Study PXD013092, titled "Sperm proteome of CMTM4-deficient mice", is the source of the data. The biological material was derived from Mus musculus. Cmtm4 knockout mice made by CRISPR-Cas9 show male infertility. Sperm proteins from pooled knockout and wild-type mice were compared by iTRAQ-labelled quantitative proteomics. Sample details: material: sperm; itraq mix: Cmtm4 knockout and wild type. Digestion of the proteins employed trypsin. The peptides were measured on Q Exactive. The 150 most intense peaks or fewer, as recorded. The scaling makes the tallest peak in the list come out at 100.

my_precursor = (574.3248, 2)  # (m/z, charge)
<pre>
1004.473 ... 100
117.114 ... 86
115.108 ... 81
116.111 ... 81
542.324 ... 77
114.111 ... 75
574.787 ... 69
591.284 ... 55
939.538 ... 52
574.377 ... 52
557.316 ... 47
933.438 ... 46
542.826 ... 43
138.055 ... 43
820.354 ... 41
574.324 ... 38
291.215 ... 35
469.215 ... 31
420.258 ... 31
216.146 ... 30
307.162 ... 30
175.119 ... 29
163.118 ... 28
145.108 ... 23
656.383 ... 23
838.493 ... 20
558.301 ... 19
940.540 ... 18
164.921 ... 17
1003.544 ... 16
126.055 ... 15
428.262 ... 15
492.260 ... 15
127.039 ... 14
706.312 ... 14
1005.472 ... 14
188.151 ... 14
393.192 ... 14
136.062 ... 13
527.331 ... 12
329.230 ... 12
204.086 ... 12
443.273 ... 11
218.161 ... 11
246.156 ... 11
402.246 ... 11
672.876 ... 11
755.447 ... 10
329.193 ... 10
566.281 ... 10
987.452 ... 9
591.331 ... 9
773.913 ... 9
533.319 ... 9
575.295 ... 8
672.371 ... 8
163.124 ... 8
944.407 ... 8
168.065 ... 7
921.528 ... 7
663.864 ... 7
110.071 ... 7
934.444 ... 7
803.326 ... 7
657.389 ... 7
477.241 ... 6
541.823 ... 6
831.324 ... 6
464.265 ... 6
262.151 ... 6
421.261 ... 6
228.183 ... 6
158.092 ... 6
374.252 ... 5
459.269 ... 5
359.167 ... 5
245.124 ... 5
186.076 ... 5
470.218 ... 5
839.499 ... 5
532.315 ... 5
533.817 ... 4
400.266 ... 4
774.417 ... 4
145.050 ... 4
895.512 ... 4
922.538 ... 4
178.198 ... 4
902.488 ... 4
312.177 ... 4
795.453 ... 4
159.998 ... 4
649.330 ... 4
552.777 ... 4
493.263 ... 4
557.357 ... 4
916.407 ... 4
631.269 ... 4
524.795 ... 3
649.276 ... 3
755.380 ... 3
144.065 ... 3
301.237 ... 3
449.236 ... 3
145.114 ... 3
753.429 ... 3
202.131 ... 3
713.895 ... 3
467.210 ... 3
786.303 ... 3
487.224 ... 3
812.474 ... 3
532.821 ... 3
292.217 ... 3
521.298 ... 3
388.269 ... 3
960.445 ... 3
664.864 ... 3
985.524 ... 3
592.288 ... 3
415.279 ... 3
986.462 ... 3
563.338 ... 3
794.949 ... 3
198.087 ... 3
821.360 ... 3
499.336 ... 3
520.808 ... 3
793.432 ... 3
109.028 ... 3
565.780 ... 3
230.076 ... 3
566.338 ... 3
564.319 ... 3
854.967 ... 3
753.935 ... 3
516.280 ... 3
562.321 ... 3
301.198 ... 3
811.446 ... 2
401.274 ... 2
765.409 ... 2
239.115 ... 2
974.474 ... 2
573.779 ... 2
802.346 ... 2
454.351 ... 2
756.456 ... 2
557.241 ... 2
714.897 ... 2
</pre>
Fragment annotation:
291.215,y1 +K[iTRAQ4plex]
420.258,y2 +E
557.316,y3 +H
656.383,y4 +V
755.447,y5 +V
902.488,y6 +M[Oxidation]
246.156,b1 +[iTRAQ4plex]-T
393.192,b2 +M[Oxidation]
492.260,b3 +V
591.331,b4 +V
402.246,y2-H2O
838.493,y6-CH4SO
329.193,b2-CH4SO
428.262,b3-CH4SO
527.331,b4-CH4SO
793.432,b6-CH4SO
218.161,a1
464.265,a3
563.338,a4
542.324,prec-CH4SO^2
574.324,prec^2
110.071,imm. H
145.108,intact tag
114.111,reporter
115.108,reporter
116.111,reporter
117.114,reporter
292.217,y1 M+1
421.261,y2 M+1
493.263,b3 M+1
542.826,prec-CH4SO^2 M+1
657.389,y4 M+1
756.456,y5 M+1
839.499,y6-CH4SO M+1
Peptide: [iTRAQ4plex]-TM[Oxidation]VVHEK[iTRAQ4plex] (secure)
Calculated monoisotopic mass: 1146.6311 Da | Backbone bonds with an ion: 6 of 6 | Source protein: Superoxide dismutase [Cu-Zn] (Sod1, P08228) | Residues: 117-123 | Residues the ladder does not order: none